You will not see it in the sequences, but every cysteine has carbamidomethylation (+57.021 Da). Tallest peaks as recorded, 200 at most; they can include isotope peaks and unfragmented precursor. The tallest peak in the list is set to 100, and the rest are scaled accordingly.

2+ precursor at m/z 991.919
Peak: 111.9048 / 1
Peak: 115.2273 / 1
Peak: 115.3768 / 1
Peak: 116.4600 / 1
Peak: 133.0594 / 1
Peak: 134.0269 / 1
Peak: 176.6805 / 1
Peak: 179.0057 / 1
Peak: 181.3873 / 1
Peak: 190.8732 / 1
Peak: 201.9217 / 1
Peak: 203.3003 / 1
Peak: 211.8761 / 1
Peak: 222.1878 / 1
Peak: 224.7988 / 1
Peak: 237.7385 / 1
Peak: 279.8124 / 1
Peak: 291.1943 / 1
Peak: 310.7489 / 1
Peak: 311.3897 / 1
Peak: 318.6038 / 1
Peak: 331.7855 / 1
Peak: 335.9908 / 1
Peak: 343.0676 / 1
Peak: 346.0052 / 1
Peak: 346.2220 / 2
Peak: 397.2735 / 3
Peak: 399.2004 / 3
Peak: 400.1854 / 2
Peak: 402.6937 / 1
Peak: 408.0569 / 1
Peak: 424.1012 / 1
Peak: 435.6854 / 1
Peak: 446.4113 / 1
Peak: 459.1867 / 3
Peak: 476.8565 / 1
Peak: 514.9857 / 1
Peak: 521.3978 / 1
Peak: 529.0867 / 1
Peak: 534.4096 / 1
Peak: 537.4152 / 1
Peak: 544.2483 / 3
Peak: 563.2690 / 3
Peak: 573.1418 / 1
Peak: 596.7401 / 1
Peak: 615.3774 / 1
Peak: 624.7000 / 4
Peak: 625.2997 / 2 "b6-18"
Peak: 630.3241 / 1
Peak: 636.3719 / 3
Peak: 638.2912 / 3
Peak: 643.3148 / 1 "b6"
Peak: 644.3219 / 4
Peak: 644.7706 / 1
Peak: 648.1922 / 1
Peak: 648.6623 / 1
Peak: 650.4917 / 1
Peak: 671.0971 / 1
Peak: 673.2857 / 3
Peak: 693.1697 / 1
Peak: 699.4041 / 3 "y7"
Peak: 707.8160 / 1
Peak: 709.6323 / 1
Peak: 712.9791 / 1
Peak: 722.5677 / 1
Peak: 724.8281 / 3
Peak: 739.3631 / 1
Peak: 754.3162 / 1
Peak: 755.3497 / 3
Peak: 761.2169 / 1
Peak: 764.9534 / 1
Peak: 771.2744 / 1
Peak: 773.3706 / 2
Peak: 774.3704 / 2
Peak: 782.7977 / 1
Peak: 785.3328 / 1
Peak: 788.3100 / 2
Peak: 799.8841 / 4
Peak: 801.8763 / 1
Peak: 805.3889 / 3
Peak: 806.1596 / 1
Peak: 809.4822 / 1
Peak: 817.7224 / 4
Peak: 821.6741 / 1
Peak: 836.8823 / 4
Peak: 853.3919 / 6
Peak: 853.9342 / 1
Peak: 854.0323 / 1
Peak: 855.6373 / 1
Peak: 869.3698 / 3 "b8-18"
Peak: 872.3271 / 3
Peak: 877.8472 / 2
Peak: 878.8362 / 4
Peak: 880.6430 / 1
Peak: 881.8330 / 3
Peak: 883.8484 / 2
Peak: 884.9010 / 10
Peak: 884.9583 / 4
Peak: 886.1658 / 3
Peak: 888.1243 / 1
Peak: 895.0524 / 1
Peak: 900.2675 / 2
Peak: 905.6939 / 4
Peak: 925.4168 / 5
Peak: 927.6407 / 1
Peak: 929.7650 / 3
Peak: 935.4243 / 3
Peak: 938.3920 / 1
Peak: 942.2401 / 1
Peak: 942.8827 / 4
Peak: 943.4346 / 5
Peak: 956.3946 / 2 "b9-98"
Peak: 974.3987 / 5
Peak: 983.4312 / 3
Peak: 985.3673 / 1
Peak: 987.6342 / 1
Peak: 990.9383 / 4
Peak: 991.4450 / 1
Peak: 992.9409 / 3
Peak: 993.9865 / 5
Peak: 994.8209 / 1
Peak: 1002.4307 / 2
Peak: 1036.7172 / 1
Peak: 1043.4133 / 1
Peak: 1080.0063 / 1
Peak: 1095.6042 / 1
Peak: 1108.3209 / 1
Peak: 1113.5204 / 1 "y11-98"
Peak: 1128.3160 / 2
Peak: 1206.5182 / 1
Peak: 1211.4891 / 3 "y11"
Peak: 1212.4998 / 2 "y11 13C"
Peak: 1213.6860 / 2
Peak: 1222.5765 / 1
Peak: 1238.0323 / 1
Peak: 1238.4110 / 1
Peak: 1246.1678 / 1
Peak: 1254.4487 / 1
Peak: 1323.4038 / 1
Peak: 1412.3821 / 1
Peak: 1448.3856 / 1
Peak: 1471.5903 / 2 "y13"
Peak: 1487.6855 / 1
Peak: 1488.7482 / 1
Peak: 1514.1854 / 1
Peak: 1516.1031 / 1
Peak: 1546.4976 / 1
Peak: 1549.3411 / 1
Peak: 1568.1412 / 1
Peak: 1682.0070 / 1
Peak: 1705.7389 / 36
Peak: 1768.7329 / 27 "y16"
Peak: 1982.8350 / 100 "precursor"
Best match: VDPSLMEDS[+79.9663]DDGPSLPTK, 0.55 or VDPSLMEDSDDGPS[+79.9663]LPTK, 0.20 or VDPSLMEDSDDGPSLPT[+79.9663]K, 0.10
Localization is not certain.
Taxon: Homo sapiens
Measured neutral mass: 1981.823 Da

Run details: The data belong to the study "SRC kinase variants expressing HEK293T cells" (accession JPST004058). Sample from Homo sapiens. Recorded for this sample: strain: HEK293T; material: cell lysate; extract: TiO2 phosphopeptide enrichment. For digestion, trypsin was used.